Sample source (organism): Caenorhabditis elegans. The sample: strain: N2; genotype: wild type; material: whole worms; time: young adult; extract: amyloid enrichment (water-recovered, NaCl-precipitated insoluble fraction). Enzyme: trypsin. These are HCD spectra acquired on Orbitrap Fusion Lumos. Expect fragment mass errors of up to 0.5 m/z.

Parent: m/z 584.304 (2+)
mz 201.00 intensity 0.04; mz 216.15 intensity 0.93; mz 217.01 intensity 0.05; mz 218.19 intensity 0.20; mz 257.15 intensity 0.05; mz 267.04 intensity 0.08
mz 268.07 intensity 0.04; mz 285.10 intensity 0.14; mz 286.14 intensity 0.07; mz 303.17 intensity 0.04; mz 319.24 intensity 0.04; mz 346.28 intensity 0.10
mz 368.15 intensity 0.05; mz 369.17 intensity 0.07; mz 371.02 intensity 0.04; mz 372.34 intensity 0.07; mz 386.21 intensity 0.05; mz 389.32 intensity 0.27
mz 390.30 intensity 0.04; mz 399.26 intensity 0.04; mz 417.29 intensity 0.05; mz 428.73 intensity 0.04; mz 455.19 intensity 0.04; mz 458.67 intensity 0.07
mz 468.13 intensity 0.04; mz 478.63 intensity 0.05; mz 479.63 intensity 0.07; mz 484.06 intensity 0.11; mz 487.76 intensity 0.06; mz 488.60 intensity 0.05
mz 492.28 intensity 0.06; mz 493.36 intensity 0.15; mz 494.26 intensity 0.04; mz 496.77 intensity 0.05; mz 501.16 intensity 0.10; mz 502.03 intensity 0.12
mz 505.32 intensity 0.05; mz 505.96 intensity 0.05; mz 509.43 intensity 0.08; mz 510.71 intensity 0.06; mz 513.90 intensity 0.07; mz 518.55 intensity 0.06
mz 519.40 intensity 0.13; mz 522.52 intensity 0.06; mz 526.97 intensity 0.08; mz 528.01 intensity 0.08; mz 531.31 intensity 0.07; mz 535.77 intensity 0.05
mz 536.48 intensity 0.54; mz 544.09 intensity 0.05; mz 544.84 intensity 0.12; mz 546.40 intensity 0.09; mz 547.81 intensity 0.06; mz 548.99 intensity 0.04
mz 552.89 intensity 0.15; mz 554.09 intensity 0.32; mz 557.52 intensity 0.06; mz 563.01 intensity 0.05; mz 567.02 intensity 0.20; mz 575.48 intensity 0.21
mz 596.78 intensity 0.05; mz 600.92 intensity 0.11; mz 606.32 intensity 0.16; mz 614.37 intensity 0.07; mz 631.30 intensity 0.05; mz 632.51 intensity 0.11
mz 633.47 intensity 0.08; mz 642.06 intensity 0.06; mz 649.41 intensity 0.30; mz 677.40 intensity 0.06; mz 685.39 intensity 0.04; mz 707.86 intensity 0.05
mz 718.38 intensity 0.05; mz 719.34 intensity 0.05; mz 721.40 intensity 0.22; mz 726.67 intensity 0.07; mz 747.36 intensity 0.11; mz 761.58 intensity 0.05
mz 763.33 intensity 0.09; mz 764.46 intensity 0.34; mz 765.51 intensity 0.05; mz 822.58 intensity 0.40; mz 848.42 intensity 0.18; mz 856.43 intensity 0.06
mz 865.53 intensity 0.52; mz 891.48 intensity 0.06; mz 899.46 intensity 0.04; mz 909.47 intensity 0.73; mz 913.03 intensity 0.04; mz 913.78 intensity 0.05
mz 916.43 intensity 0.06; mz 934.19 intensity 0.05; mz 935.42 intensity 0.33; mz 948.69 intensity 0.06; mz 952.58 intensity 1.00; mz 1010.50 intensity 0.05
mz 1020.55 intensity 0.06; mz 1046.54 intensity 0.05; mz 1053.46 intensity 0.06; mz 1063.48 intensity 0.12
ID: NTSTDLFK(+43.01)AK - fairly high
Formula: C50H82N14O18
Calculated monoisotopic mass: 1166.5932 Da
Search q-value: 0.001
Protein match: Myosin-4 (unc-54, P02566)
Stretches of unproven order: N1-T2, A9-K10
Peak annotations:
* 216.15 = b2
* 218.19 = y2
* 285.10 = b3-H2O
* 303.17 = b3
* 386.21 = b4-H2O
* 389.32 = y3
* 390.30 = y3 isotope
* 501.16 = b5-H2O
* 519.40 = y4-NH3 or b5
* 536.48 = y4
* 575.48 = prec-H2O 2+
* 614.37 = b6-H2O
* 632.51 = y5-NH3 or b6
* 649.41 = y5
* 747.36 = y6-NH3
* 764.46 = y6
* 765.51 = y6 isotope
* 848.42 = y7-NH3
* 865.53 = y7
* 952.58 = y8